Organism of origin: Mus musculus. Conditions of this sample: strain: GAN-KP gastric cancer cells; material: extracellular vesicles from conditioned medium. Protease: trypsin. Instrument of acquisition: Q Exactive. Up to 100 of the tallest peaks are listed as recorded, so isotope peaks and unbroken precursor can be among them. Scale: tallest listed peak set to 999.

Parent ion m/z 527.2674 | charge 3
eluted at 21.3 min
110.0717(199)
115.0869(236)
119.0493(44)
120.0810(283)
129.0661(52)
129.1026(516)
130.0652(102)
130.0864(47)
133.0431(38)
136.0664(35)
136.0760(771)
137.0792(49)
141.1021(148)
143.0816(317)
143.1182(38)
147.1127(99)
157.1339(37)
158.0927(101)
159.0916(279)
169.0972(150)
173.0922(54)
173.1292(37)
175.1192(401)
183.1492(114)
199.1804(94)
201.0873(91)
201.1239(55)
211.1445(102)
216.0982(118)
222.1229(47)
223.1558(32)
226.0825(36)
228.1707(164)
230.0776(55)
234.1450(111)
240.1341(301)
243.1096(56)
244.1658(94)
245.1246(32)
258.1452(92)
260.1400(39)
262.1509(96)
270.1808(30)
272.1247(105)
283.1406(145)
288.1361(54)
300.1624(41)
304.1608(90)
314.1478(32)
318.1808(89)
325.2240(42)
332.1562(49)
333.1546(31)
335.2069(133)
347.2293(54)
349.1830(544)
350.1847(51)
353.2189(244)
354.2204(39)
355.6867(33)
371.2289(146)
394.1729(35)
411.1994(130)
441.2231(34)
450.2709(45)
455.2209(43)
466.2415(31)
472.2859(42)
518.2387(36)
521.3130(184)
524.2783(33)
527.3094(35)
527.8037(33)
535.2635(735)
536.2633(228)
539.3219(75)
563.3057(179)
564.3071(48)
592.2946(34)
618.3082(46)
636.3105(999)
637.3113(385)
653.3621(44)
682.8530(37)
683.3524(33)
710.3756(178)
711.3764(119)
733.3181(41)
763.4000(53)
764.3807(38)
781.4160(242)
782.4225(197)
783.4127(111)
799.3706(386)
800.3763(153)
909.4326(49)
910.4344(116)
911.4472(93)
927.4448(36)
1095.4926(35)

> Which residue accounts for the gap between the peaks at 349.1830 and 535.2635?
The interval measures 186.0805 and matches tryptophan (W), residue mass 186.0793.

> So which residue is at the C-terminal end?
Arginine, R.

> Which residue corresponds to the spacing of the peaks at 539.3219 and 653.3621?
The separation is 114.0402, consistent with asparagine (N) at residue mass 114.0429.

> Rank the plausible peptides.
EKLPANQYTWSSR (0.99)

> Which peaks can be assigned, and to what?
- y1+, 175.1192
- y2+, 262.1509
- y3+, 349.1830
- y4+, 535.2635
- y5+, 636.3105
- y6+, 799.3706
- b2+, 258.1452
- b3+, 371.2289
- b5+, 539.3219
- b6+, 653.3621
- b7+, 781.4160
- y1-NH3+, 158.0927
- y2-NH3+, 245.1246
- y3-NH3+, 332.1562
- y4-NH3+, 518.2387
- y9-NH3+, 1095.4926
- b2-H2O+, 240.1341
- b3-H2O+, 353.2189
- b4-H2O+, 450.2709
- b5-H2O+, 521.3130
- b6-H2O++, 318.1808
- internal PA-CO, 141.1021
- internal PA, 169.0972
- internal LP-CO, 183.1492
- internal LP, 211.1445
- internal NQ, 243.1096
- internal TW-CO, 260.1400
- internal PAN, 283.1406
- internal TW, 288.1361
- internal ANQ, 314.1478
- internal PANQ, 411.1994
- immonium Y, 136.0760
- immonium W, 159.0916
- immonium Y M+1, 137.0792
- y3+ M+1, 350.1847
- b3-H2O+ M+1, 354.2204
- y4+ M+1, 536.2633
- y5+ M+1, 637.3113
- b7+ M+1, 782.4225
- y6+ M+1, 800.3763